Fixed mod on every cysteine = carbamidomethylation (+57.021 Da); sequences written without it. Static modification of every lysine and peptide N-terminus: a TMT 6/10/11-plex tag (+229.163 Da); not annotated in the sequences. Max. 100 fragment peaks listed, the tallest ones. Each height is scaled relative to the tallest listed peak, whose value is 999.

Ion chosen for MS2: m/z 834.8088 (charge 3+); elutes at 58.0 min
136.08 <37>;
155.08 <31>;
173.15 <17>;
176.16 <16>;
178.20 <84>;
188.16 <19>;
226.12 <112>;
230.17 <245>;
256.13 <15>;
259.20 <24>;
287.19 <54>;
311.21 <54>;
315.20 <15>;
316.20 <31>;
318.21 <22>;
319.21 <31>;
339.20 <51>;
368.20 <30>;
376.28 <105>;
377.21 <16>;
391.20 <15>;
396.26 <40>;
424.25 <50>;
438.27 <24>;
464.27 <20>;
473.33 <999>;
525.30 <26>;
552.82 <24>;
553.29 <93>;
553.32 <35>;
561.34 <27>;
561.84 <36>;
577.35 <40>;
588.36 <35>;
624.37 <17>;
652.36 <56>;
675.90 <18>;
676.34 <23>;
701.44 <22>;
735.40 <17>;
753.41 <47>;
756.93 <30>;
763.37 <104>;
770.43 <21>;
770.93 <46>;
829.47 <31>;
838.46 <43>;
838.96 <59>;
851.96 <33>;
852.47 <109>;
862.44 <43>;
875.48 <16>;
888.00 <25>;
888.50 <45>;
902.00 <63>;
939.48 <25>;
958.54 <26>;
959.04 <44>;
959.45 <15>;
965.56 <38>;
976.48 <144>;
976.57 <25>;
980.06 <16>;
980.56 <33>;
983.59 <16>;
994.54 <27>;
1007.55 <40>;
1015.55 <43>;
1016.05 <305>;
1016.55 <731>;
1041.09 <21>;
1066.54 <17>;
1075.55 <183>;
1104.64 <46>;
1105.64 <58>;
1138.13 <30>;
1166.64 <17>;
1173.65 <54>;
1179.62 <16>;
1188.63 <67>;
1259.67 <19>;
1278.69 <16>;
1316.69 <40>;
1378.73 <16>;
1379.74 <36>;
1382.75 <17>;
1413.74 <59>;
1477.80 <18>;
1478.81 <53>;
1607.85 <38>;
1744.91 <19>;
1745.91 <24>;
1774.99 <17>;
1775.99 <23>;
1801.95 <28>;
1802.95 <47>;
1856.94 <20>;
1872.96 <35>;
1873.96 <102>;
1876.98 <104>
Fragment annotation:
- y1+, 376.28
- y2+, 473.33
- y3+, 588.36
- y4+, 701.44
- b1+, 287.19
- b2+, 424.25
- b3+, 553.29
- b4+, 652.36
- b5+, 753.41
- b5++, 377.21
- b7+, 965.56
- b8++, 561.34
- b12++, 770.43
- b13++, 851.96
- b16++, 1015.55
- b5-H2O+, 735.40
- b5-H2O++, 368.20
- b8-NH3+, 1104.64
- b8-NH3++, 552.82
- a1+, 259.20
- a2+, 396.26
- a3+, 525.30
- a4+, 624.37
- PSA internal, 256.13
- imm. Y, 136.08
- cleaved tag, 230.17
- b8++ M+1, 561.84
- b8-NH3+ M+1, 1105.64
Top hit: GHEVTVLRPSAYYVLDPK - 0.99
Elemental formula: C110[13C]8H186N26[15N]2O31
Intensity explained: 37%
Backbone bonds with an ion: 13 of 17
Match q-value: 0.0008
Measured neutral mass: 2501.405 Da

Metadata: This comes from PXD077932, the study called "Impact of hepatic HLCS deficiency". Sample organism: Mus musculus. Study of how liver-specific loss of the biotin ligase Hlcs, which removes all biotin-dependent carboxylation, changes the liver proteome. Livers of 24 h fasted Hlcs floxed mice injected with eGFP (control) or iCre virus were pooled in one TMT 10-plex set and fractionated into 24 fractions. Experimental condition: run type: fraction series; material: liver; genotype: Hlcs floxed; time: 24 h fasted; tmt mix: eGFP-injected control and iCre-injected Hlcs liver knockout; fraction: 8. The enzyme used for digestion was trypsin. Which instrument and fragmentation? Orbitrap Fusion Lumos and HCD.